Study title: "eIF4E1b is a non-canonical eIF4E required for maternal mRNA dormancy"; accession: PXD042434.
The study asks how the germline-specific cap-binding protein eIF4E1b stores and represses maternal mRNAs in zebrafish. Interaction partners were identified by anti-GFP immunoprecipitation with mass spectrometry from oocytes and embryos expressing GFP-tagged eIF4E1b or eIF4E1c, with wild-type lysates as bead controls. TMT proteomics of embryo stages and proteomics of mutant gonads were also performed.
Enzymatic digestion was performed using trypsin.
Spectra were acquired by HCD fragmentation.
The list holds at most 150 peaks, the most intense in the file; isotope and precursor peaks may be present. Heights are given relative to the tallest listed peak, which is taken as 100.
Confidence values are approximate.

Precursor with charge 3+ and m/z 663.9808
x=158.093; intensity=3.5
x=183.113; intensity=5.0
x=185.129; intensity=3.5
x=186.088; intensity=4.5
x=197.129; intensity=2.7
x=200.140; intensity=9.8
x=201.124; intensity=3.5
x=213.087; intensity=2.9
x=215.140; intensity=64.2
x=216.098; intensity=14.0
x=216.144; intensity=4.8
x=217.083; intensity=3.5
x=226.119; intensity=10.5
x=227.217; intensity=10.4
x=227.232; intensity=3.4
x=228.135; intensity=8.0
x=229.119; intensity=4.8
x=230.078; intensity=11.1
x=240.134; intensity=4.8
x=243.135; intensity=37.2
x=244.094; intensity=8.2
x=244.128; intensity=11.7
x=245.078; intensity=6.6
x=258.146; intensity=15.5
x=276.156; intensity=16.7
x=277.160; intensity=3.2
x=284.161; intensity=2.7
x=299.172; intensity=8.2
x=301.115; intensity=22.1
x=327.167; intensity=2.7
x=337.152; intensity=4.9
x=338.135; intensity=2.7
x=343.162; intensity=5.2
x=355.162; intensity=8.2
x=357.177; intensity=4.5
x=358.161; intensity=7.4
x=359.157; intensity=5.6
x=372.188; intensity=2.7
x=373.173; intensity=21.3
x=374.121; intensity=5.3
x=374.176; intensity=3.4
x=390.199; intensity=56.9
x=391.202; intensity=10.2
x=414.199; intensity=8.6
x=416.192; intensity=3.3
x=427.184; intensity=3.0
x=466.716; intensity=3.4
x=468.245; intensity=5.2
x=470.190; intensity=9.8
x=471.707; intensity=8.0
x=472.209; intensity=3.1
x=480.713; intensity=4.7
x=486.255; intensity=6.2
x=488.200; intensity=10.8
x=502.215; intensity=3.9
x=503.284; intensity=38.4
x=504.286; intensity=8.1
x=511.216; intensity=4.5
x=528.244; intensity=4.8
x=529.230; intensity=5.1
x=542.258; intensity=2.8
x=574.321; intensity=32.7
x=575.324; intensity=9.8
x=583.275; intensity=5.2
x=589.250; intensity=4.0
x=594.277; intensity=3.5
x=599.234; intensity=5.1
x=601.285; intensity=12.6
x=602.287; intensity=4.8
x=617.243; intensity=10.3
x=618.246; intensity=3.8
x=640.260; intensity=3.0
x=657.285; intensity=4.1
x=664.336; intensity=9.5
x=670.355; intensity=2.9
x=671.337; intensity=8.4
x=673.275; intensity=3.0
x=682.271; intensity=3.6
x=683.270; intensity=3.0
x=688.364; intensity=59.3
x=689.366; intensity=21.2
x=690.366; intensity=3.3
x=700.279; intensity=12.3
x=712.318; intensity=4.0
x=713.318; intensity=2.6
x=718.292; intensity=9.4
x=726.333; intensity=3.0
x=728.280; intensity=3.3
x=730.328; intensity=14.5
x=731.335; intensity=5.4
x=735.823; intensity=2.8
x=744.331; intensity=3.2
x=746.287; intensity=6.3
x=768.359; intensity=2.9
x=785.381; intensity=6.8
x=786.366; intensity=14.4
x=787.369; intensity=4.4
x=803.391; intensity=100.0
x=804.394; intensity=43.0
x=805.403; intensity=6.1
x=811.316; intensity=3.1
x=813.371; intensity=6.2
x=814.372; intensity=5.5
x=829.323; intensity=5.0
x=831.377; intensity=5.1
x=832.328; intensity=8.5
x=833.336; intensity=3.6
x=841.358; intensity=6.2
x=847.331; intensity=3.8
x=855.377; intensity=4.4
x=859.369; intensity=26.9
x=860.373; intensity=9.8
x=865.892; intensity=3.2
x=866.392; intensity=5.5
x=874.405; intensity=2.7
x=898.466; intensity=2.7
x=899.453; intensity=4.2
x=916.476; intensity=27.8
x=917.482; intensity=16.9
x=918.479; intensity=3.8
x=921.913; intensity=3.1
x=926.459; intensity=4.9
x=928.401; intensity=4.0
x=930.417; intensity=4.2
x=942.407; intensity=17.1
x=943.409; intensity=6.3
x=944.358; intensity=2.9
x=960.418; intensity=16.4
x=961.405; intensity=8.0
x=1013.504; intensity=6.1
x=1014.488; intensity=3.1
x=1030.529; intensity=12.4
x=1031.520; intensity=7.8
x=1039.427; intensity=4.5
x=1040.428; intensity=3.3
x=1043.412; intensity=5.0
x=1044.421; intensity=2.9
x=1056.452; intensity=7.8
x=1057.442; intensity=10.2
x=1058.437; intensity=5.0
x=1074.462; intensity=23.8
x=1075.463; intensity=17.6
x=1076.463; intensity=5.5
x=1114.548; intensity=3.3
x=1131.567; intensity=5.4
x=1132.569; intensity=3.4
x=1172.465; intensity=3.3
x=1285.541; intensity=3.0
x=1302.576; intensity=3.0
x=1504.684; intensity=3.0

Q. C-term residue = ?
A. K, lysine.

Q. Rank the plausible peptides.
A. LEDKDEETNLDNALNEK
Confidence in the match: 99%
Lower-ranked matches: nothing close

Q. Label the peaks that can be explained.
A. [(158.093, "internal-NA-CO"), (185.129, "internal-AL"), (186.088, "internal-NA"), (200.140, "internal-NL-CO"), (201.124, "internal-LD-CO"), (215.140, "a2"), (216.098, "internal-TN"), (216.144, "a2 13C"), (217.083, "internal-ED-CO"), (228.135, "internal-NL"), (229.119, "internal-LD"), (230.078, "internal-DN"), (243.135, "b2"), (244.094, "internal-NE"), (244.128, "internal-DK"), (245.078, "internal-ED"), (258.146, "y2-H2O"), (276.156, "y2"), (277.160, "y2 13C"), (299.172, "internal-NAL"), (301.115, "internal-DNA"), (343.162, "internal-NLD"), (357.177, "internal-LNE"), (358.161, "b3"), (359.157, "internal-DKD"), (372.188, "y3-H2O"), (373.173, "y3-NH3"), (374.121, "internal-DEE"), (374.176, "y3-NH3 13C"), (390.199, "y3"), (391.202, "y3 13C"), (414.199, "internal-LDNA"), (468.245, "b4-H2O"), (471.707, "b8-H2O++"), (472.209, "b8-H2O++ 13C"), (480.713, "b8++"), (486.255, "b4"), (488.200, "internal-EDKD"), (502.215, "internal-KDEE"), (503.284, "y4"), (504.286, "y4 13C"), (574.321, "y5"), (575.324, "y5 13C"), (583.275, "b5-H2O"), (594.277, "b10++"), (601.285, "b5"), (602.287, "b5 13C"), (670.355, "y6-H2O"), (671.337, "y6-NH3"), (688.364, "y6"), (689.366, "y6 13C"), (690.366, "y6 13C2"), (712.318, "b6-H2O"), (713.318, "b6-H2O 13C"), (730.328, "b6"), (731.335, "b6 13C"), (735.823, "b13-NH3++"), (744.331, "b13++"), (785.381, "y7-H2O"), (786.366, "y7-NH3"), (787.369, "y7-NH3 13C"), (803.391, "y7"), (804.394, "y7 13C"), (805.403, "y7 13C2"), (831.377, "a7"), (841.358, "b7-H2O"), (859.369, "b7"), (860.373, "b7 13C"), (865.892, "y15-NH3++"), (866.392, "y15-NH3++ 13C"), (874.405, "y15++"), (898.466, "y8-H2O"), (899.453, "y8-NH3"), (916.476, "y8"), (917.482, "y8 13C"), (918.479, "y8 13C2"), (930.417, "y16-NH3++"), (942.407, "b8-H2O"), (943.409, "b8-H2O 13C"), (960.418, "b8"), (1030.529, "y9"), (1056.452, "b9-H2O"), (1057.442, "b9-NH3"), (1058.437, "b9-NH3 13C"), (1074.462, "b9"), (1075.463, "b9 13C"), (1076.463, "b9 13C2"), (1114.548, "y10-NH3"), (1131.567, "y10"), (1132.569, "y10 13C"), (1285.541, "b11-NH3"), (1302.576, "b11"), (1504.684, "y13")]